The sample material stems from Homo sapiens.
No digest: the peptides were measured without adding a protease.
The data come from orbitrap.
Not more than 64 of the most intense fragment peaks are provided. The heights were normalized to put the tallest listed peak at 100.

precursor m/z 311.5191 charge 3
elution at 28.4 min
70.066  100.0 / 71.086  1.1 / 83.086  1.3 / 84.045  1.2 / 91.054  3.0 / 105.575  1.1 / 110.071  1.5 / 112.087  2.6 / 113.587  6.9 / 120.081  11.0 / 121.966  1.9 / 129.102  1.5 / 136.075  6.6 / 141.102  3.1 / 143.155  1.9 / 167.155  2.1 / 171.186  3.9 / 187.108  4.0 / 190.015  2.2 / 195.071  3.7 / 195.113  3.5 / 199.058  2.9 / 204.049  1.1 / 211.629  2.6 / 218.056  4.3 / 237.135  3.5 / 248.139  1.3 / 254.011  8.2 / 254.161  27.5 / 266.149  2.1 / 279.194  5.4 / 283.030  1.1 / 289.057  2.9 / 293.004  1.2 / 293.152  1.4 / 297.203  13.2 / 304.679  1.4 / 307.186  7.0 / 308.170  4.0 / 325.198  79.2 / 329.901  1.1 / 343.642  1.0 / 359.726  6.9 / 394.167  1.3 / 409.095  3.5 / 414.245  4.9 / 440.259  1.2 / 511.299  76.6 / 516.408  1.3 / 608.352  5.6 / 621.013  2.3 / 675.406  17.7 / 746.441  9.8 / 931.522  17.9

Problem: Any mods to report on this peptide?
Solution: No modification to report.

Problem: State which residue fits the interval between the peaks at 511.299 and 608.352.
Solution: Taking the difference yields 97.053, in agreement with proline (P), residue mass 97.053.

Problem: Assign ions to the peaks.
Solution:
187.108 y2
414.245 y4
511.299 y5
608.352 y6
304.679 y6^2
254.161 b2
325.198 b3
211.629 b4^2
675.406 b6
746.441 b7
237.135 b2-NH3
307.186 b3-H2O
308.170 b3-NH3
297.203 a3
195.113 int PP
266.149 int PAP
70.066 P immonium
112.087 R-NH3 immonium

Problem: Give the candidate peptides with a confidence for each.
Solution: RPAPPRAPA, confident, 99%